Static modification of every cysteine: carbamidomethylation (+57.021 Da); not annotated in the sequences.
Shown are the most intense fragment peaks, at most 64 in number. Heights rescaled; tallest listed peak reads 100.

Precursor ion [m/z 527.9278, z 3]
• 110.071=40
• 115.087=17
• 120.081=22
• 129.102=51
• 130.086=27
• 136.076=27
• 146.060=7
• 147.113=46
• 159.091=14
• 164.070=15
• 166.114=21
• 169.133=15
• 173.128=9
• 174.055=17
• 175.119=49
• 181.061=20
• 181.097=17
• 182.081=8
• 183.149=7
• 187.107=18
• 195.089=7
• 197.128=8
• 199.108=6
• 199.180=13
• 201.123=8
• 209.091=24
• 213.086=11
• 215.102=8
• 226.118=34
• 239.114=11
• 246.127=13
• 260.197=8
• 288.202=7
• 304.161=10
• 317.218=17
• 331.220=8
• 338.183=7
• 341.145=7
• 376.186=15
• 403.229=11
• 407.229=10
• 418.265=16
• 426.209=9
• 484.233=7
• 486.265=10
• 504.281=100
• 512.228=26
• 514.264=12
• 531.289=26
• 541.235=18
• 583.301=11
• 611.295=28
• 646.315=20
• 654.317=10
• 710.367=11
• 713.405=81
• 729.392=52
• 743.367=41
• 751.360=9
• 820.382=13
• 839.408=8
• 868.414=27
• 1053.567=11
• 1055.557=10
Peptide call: CLTHVVEPDQVER - 0.99
Formula: C66H108N20O23S
Theoretical neutral mass: 1580.7617 Da
Mass error: -0.1 ppm
Cleavages seen: 9 of 12
Precursor neutral mass: 1580.762 Da
Order not fixed by the main ion series: C1-H4
Assignments:
• 110.071=40 [immonium H]
• 115.087=17 [?]
• 120.081=22 [?]
• 129.102=51 [?]
• 130.086=27 [?]
• 136.076=27 [?]
• 146.060=7 [?]
• 147.113=46 [?]
• 159.091=14 [?]
• 164.070=15 [?]
• 166.114=21 [?]
• 169.133=15 [?]
• 173.128=9 [?]
• 174.055=17 [?]
• 175.119=49 [y1+]
• 181.061=20 [?]
• 181.097=17 [?]
• 182.081=8 [?]
• 183.149=7 [?]
• 187.107=18 [?]
• 195.089=7 [?]
• 197.128=8 [?]
• 199.108=6 [?]
• 199.180=13 [?]
• 201.123=8 [?]
• 209.091=24 [?]
• 213.086=11 [?]
• 215.102=8 [?]
• 226.118=34 [?]
• 239.114=11 [?]
• 246.127=13 [a2+]
• 260.197=8 [?]
• 288.202=7 [?]
• 304.161=10 [y2+]
• 317.218=17 [?]
• 331.220=8 [?]
• 338.183=7 [int THV]
• 341.145=7 [int PDQ]
• 376.186=15 [?]
• 403.229=11 [y3+]
• 407.229=10 [?]
• 418.265=16 [?]
• 426.209=9 [?]
• 484.233=7 [a4+]
• 486.265=10 [?]
• 504.281=100 [?]
• 512.228=26 [b4+]
• 514.264=12 [y4-NH3+]
• 531.289=26 [y4+]
• 541.235=18 [?]
• 583.301=11 [a5+]
• 611.295=28 [b5+]
• 646.315=20 [y5+]
• 654.317=10 [?]
• 710.367=11 [b6+]
• 713.405=81 [?]
• 729.392=52 [?]
• 743.367=41 [y6+]
• 751.360=9 [?]
• 820.382=13 [?]
• 839.408=8 [b7+]
• 868.414=27 [?]
• 1053.567=11 [?]
• 1055.557=10 [?]

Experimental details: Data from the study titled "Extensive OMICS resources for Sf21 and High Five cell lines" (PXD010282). Organisms in this study: Spodoptera frugiperda and Trichoplusia ni. Experimental condition: strain: Sf21; material: cells; extract: tryptic peptides, high pH reversed-phase prefractionated; method: MaxQuant Andromeda peak list, HCD FTMS. The digest was prepared with trypsin. Processing: isotope clusters collapsed and converted to charge 1; other peaks left as measured.